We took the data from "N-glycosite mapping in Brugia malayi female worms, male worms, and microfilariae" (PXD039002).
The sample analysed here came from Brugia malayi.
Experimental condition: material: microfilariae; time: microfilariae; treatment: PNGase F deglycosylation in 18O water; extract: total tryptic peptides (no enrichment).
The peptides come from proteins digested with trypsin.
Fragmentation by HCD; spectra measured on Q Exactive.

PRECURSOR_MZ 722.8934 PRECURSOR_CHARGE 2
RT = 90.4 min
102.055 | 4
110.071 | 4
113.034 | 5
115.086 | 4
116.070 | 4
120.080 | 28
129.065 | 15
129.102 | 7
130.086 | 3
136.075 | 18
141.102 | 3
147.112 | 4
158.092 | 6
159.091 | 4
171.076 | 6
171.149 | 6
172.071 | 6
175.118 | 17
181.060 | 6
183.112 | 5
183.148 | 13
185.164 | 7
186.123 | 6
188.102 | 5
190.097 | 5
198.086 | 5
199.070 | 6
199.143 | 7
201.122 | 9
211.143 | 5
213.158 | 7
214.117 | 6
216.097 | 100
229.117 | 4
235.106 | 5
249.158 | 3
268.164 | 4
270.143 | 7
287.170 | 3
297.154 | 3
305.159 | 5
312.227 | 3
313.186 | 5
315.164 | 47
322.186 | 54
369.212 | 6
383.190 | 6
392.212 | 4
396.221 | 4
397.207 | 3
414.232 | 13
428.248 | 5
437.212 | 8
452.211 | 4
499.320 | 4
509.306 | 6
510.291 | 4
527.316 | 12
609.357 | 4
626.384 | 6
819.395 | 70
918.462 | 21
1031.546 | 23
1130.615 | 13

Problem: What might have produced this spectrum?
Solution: TNVVLVPLGDDFR (0.99)

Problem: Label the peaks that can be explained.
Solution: 175.118 is y1; 322.186 is y2; 437.212 is y3; 819.395 is y7; 918.462 is y8; 1031.546 is y9; 1130.615 is y10; 216.097 is b2; 315.164 is b3; 414.232 is b4; 527.316 is b5; 626.384 is b6; 158.092 is y1-NH3; 305.159 is y2-NH3; 198.086 is b2-H2O; 199.070 is b2-NH3; 297.154 is b3-H2O; 396.221 is b4-H2O; 397.207 is b4-NH3; 509.306 is b5-H2O; 510.291 is b5-NH3; 609.357 is b6-NH3; 188.102 is a2; 287.170 is a3; 499.320 is a5; 171.149 is internal VV-CO; 183.148 is internal PL-CO; 185.164 is internal VL-CO; 186.123 is internal NV-CO; 199.143 is internal VV; 211.143 is internal PL; 213.158 is internal VL; 214.117 is internal NV; 268.164 is internal PLG; 312.227 is internal VVL; 313.186 is internal NVV; 383.190 is internal PLGD; 120.080 is imm F

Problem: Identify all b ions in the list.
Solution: b2, b3, b4, b5 and b6.

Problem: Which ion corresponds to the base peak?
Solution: m/z 216.097 = b2; the first 2 residues (TN), charge 1+.